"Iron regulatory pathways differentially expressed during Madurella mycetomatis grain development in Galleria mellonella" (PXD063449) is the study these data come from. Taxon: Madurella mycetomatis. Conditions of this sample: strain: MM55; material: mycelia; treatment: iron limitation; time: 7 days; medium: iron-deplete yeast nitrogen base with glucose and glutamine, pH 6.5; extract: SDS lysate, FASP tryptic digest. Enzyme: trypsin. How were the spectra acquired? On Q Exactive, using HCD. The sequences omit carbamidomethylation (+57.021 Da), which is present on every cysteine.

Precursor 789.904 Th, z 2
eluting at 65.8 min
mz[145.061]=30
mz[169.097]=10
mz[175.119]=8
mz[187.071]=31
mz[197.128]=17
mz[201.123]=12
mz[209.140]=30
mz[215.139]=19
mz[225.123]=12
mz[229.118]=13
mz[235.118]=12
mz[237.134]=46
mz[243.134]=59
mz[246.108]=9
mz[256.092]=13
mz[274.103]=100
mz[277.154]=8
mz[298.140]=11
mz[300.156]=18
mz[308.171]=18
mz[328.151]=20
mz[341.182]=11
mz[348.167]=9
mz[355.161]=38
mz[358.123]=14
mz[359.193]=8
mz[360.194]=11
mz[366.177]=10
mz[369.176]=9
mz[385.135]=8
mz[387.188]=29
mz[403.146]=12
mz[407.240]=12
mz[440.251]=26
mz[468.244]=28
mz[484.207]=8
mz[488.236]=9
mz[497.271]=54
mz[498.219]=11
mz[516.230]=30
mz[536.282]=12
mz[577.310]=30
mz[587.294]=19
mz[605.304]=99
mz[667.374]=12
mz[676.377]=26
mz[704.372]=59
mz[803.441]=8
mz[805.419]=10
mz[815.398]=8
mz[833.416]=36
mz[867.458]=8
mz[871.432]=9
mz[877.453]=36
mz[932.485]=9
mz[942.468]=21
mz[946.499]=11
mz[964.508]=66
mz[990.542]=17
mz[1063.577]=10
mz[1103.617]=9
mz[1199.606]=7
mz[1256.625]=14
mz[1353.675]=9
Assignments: y4 at 497.271 | y6 +GI at 667.374 | y8 +AE at 867.458 | y9 +P at 964.508 | y10 +V at 1063.577 | b2 +SG at 145.061 | b3 +E at 274.103 | b4 +L at 387.188 | b5 +E at 516.230 | y2-H2O at 243.134 | y9-H2O at 946.499 | b3-H2O at 256.092 | b4-H2O at 369.176 | b5-H2O at 498.219 | a3 at 246.108 | a4 at 359.193 | a5 at 488.236 | internal PAE at 298.140 | internal GEL at 300.156 | internal GIH at 308.171 | internal HVE-H2O at 348.167 | internal PAEG at 355.161 | internal HVE at 366.177 | internal GIHV at 407.240 | internal PAEGI at 468.244 | internal PAEGIH at 605.304
Assignment: SGELEVPAEGIHVEL
ID confidence: very high, 99%
Bond coverage: 8 of 14; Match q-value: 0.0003; Taxon: Madurella mycetomatis; Precursor neutral mass: 1577.793 Da